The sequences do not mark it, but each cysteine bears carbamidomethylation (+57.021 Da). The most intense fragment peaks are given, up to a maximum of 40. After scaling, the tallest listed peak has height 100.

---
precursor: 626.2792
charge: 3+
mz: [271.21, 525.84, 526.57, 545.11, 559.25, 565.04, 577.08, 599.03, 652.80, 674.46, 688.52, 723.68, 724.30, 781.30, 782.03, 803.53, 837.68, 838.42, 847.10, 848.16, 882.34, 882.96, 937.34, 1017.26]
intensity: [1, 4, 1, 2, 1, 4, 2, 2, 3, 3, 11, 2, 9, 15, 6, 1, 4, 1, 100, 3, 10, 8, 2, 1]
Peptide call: LAMDAASSEFYN(deam)KEDGK
How sure: 70%
Precursor neutral mass: 1875.816 Da
Annotation: 565.04 [y15+++]; 652.80 [y11++]; 674.46 [y6-NH3+]; 688.52 [y12++]; 724.30 [y13++]; 781.30 [y14++]; 847.10 [y15++]; 882.34 [y16++]

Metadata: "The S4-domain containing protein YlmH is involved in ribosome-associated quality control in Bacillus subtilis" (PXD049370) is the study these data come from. The sample was sourced from Bacillus subtilis subsp. subtilis str. 168. The sample: strain: 168; material: cells; medium: LB; extract: anti-FLAG affinity pull-down, in-gel tryptic digest. The peptides come from proteins digested with trypsin. Which instrument? Q Exactive Plus. Fragments were measured at unit resolution, so match them within 0.5 m/z.